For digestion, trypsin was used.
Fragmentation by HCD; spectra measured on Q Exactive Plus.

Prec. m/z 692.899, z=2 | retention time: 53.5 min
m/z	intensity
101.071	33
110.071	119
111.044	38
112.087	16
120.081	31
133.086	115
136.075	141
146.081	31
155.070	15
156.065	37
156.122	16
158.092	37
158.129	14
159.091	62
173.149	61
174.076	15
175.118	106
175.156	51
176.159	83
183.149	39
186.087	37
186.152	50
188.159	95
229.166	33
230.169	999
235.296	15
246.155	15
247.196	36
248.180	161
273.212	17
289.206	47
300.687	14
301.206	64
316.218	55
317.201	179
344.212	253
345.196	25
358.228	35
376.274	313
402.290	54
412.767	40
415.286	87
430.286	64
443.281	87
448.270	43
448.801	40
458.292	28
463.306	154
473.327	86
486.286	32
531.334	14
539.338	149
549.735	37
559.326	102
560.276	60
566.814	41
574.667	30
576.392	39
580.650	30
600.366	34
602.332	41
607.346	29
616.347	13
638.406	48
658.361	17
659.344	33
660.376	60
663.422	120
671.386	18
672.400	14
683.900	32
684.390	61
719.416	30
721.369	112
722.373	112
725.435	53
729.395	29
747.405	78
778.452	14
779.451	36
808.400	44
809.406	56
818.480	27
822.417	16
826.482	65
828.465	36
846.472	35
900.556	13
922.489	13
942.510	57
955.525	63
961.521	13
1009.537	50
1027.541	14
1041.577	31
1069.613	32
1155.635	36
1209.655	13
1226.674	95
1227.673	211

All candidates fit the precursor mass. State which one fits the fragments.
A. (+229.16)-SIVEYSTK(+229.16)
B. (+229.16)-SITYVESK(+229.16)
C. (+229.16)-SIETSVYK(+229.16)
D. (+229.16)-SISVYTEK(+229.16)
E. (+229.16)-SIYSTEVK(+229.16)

Choice C ((+229.16)-SIETSVYK(+229.16)). b and y ions matched: 5 for A, 7 for B, 13 for C, 6 for D and 5 for E.

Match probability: 90%
Fragment ions:
| m/z | ion |
|---|---|
| 136.075 | Y immonium |
| 230.169 | tag ion |
| 289.206 | a1 |
| 317.201 | b1 |
| 376.274 | y1 |
| 402.290 | a2 |
| 430.286 | b2 |
| 531.334 | a3 |
| 539.338 | y2 |
| 559.326 | b3 |
| 638.406 | y3 |
| 660.376 | b4 |
| 683.900 | precursor-H2O++ |
| 684.390 | precursor-NH3++ |
| 719.416 | a5 |
| 725.435 | y4 |
| 729.395 | b5-H2O |
| 747.405 | b5 |
| 818.480 | a6 |
| 826.482 | y5 |
| 828.465 | b6-H2O |
| 846.472 | b6 |
| 955.525 | y6 |
| 1009.537 | b7 |